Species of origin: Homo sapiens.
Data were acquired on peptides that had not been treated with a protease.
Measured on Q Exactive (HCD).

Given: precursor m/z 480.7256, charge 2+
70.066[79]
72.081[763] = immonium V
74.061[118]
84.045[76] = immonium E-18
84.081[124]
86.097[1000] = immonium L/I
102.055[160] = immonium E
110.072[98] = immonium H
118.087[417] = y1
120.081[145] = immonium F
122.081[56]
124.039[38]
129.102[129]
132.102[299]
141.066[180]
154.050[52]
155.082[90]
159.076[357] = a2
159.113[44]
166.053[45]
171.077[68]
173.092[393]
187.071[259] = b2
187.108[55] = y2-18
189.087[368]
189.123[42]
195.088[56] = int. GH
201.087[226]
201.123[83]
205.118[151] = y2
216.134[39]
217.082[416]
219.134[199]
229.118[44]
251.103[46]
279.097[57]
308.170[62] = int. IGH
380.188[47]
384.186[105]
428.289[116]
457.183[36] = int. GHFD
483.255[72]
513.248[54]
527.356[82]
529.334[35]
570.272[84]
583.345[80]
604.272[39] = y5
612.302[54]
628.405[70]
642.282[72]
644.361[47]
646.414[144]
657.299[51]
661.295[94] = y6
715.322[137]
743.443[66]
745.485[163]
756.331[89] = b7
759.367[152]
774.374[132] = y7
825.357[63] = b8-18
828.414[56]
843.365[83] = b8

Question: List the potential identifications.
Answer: GEIGHFDSV
Match probability: 0.99